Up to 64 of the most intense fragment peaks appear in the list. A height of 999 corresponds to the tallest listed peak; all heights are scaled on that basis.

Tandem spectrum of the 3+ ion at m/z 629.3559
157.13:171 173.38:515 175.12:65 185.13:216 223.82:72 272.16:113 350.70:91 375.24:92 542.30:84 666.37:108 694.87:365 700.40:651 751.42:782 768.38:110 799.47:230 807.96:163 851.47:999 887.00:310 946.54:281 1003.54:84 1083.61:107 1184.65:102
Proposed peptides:
#1 LASILGFTHFVPIDSLR [99%]
Theoretical neutral mass: 1885.0462 Da
Mass error: -0.2 ppm
Matched intensity: 86%
From protein: Sulfate/thiosulfate import ATP-binding protein CysA (cysA2, A0A0D8FQU2)
Residues: 227-243
Neutral mass: 1885.046 Da
Interpreted peaks: y1 (175.12) | y3 (375.24) | y6 (700.40) | y6++ (350.70) | y7 (799.47) | y8 (946.54) | y9 (1083.61) | y9++ (542.30) | y10 (1184.65) | y11++ (666.37) | y12++ (694.87) | y13++ (751.42) | y14++ (807.96) | y15++ (851.47) | y16++ (887.00) | b2 (185.13) | b3 (272.16) | a2 (157.13)

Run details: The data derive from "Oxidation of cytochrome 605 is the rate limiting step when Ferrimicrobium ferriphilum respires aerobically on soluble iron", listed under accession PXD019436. organism=Ferrimicrobium acidiphilum DSM 19497. Conditions of this sample: strain: DSM 19497; material: cells. Proteins were proteolysed with trypsin. Spectra were recorded on Orbitrap Fusion using HCD fragmentation.